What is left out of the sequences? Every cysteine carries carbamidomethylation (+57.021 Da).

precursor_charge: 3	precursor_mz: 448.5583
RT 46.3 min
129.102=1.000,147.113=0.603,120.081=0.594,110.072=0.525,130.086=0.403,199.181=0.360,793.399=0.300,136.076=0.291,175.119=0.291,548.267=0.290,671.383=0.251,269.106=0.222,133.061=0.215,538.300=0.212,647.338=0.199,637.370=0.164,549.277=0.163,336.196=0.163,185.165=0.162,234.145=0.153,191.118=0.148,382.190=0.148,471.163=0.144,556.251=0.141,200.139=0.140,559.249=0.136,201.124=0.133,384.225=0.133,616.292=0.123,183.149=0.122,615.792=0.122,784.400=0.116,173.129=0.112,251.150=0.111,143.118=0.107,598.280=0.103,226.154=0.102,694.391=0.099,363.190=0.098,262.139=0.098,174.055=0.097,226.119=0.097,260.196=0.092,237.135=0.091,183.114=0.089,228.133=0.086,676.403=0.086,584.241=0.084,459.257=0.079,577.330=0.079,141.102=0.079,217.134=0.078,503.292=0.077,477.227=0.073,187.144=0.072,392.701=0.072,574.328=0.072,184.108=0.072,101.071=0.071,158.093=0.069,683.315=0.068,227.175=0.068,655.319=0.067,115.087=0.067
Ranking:
- ILDW(+31.99)HVANTDK (90%)
Modifications: dioxidation on W4 | Formula: C59H90N16O20 | Monoisotopic mass: 1342.6517 Da | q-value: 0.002 | Organism: Homo sapiens | Precursor neutral mass: 1342.653 Da | Stretches of unproven order: D3-W4
Labelled peaks:
imm H 110.072
y1-H2O+ 129.102
y1-NH3+ 130.086
y1+ 147.113
a2+ 199.181
b2+ 227.175
y2+ 262.139
y3+ 363.190
y7++ 392.701
int. DW(+31.99)H 471.163
y4+ 477.227
y5+ 548.267
y9++ 559.249
y10++ 615.792
y10++ M+1 616.292
y6+ 647.338
y7+ 784.400

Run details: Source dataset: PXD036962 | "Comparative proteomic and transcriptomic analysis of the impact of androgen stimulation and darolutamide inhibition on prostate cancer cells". The sample derives from Homo sapiens. VCaP cells lysed in 5% SDS, trypsin digestion (S-trap), high-pH reverse phase fractionation into 6 fractions, 2 h nanoLC-MS/MS on Q Exactive Plus, label-free quantification with MaxQuant. The sample: strain: VCaP; material: prostate cancer cell line. Proteins were cut into peptides with trypsin. Instrument: Q Exactive Plus, HCD.